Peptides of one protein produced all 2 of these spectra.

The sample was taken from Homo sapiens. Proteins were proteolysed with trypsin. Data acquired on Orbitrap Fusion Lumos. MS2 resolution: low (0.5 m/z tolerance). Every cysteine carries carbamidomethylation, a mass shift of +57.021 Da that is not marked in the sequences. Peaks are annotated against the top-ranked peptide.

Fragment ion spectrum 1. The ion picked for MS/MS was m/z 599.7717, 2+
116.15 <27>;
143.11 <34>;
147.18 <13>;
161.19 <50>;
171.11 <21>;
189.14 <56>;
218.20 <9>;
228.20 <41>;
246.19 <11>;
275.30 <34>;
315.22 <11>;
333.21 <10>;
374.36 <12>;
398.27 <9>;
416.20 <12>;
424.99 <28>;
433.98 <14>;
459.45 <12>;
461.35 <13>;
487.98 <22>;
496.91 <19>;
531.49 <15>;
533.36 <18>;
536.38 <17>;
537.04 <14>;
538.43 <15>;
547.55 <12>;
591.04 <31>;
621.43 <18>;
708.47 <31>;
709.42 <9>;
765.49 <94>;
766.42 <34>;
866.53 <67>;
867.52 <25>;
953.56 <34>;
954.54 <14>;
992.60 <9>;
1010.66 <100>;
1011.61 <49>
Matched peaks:
- 147.18: y1 +K
- 275.30: y3 +GA
- 374.36: y4 +V
- 461.35: y5 +S
- 621.43: y6 +C
- 708.47: y7 +S
- 765.49: y8 +G
- 866.53: y9 +T
- 433.98: y9(2+)
- 953.56: y10 +S
- 1010.66: y11 +G
- 189.14: b2 +ST
- 246.19: b3 +G
- 333.21: b4 +S
- 424.99: y9-H2O(2+)
- 992.60: y11-H2O
- 496.91: y11-H2O(2+)
- 547.55: y12-H2O(2+)
- 171.11: b2-H2O
- 228.20: b3-H2O
- 315.22: b4-H2O
- 416.20: b5-H2O
- 161.19: a2
- 218.20: a3 or y2
- 591.04: precursor-H2O(2+)
- 709.42: y7 M+1
- 766.42: y8 M+1
- 867.52: y9 M+1
- 954.54: y10 M+1
- 1011.61: y11 M+1
Assignment: STGSTGSCSVGAK
How sure: 99%
Runners-up: none found

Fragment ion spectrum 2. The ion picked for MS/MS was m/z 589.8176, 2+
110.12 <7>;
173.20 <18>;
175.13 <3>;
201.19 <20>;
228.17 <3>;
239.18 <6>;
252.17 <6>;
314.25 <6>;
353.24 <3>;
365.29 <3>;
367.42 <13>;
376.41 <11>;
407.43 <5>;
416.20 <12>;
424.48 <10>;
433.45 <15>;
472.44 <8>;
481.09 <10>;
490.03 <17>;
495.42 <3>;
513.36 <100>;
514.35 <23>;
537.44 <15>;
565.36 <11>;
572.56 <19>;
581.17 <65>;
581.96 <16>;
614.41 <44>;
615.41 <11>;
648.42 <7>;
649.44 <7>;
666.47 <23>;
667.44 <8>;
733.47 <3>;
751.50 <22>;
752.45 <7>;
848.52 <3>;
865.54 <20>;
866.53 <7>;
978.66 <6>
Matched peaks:
- 175.13: y1 +R
- 416.20: y4 +PSG
- 513.36: y5 +P
- 614.41: y6 +T
- 751.50: y7 +H
- 376.41: y7(2+)
- 865.54: y8 +N
- 433.45: y8(2+)
- 978.66: y9 +L
- 490.03: y9(2+)
- 201.19: b2 +SL
- 314.25: b3 +L
- 565.36: b5 +NH
- 666.47: b6 +T
- 495.42: y5-H2O
- 733.47: y7-H2O
- 367.42: y7-H2O(2+)
- 848.52: y8-NH3
- 424.48: y8-H2O(2+)
- 648.42: b6-H2O
- 649.44: b6-NH3
- 173.20: a2
- 537.44: y10-H2O(2+) or a5
- 581.17: precursor-H2O(2+)
- 110.12: imm H
- 514.35: y5 M+1
- 615.41: y6 M+1
- 667.44: b6 M+1
- 752.45: y7 M+1
- 866.53: y8 M+1
Assignment: SLLNHTPPSGR
How sure: 99%
Runners-up: none found

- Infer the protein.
  Serine/threonine-protein kinase tousled-like 1 (TLK1, Q9UKI8).

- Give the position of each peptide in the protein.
  SLLNHTPPSGR (33-43), STGSTGSCSVGAK (74-86).

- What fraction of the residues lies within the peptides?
  The covered part amounts to 24 of 766 residues (3%).